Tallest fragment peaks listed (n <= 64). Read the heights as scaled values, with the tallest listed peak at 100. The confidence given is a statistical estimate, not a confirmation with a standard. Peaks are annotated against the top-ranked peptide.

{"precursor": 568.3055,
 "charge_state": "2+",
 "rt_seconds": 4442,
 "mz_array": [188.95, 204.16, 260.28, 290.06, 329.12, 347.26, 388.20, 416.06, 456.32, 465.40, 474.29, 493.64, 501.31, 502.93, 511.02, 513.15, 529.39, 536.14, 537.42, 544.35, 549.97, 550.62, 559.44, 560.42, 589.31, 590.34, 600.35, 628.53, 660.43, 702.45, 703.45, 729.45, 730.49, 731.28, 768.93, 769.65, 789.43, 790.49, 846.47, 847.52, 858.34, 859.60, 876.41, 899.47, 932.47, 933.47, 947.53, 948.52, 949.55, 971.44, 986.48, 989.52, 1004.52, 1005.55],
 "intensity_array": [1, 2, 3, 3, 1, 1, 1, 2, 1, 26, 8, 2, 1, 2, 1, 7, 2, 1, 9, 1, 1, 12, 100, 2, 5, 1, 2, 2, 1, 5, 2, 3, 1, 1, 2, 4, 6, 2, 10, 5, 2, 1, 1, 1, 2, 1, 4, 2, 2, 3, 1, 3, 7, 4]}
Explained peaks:
- y6, 600.35
- y7, 729.45
- b10, 989.52
- b10-18, 971.44
- precursor-18^2, 559.44
Rank 1: DAGYEVIAIGK - almost certain, 99%
PTMs: none | Theoretical neutral mass: 1134.5921 Da | Intensity explained: 40% | Cleavages seen: 3 of 10 | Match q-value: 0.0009 | Observed mass: 1134.596 Da | Stretches of unproven order: D1-Y4, V6-G10

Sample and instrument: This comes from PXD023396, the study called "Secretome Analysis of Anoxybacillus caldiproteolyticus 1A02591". Sample source (organism): Thermaerobacillus caldiproteolyticus. The sample: strain: 1A02591; material: culture supernatant (secretome); medium: casein medium (0.3% casein, 0.2% yeast extract, artificial seawater, pH 7.5); time: 12 h growth at 55°C; extract: TCA/acetone precipitated proteins, trypsin digest; genome: JAEILW000000000. Proteolytic enzyme: trypsin. Instrument used: LTQ Orbitrap Elite. Fragmentation used: CID. Fragment tolerance: 0.5 m/z.